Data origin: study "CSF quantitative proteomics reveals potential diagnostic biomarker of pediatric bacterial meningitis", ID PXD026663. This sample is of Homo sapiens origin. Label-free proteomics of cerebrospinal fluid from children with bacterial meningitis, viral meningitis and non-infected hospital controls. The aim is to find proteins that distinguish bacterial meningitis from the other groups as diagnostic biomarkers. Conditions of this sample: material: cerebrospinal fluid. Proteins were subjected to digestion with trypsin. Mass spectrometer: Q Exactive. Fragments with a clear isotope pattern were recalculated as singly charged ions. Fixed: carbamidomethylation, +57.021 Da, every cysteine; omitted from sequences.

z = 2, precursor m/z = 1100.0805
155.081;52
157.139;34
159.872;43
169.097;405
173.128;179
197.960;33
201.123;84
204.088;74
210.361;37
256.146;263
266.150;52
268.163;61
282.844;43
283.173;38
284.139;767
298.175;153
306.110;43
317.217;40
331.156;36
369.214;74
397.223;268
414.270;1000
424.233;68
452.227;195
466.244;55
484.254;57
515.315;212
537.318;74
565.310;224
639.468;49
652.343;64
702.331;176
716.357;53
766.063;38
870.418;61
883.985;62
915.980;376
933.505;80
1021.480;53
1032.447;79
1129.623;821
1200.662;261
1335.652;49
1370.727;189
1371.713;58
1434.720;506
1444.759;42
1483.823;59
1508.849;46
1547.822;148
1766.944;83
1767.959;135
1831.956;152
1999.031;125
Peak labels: y4 at 414.270, y10 at 1129.623, internal PW at 284.139, y13 at 1434.720, internal PA at 169.097, y16++ at 915.980, internal PWL at 397.223, internal PW-CO at 256.146, y11 at 1200.662, y10++ at 565.310, y5 at 515.315, internal PAPW at 452.227, y13-CH4SO at 1370.727, a2 at 173.128, internal PWLSM(ox)A at 702.331, b3 at 298.175, y14 at 1547.822, y16-CH4SO iso1 at 1767.959, y18 at 1999.031, b2 at 201.123, y16-CH4SO at 1766.944, y8 at 933.505, b4 at 369.214, b6 at 652.343, internal APV at 268.163, internal PWLS at 484.254, internal PVSW(diox)IT at 716.357, internal PAP at 266.150, internal PG at 155.081, internal SW(diox) at 306.110, y3 at 317.217
Sequence: SLPAPWLSM(ox)APVSW(diox)ITPGLK, very likely, 85%
Modified residues: oxidation on M9 and dioxidation on W14
Chemical formula: C103H159N23O28S
Monoisotopic mass: 2198.1446 Da
Explained intensity: 85%
Bonds covered: 11 of 19
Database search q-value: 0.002
Protein: Alpha-1B-glycoprotein (A1BG, P04217)
Residues: 115-134
Measured neutral mass: 2198.146 Da
Order taken from the database: S1-L2, P5-W6, S8-M9, P11-V12, S13-I15, G18-K20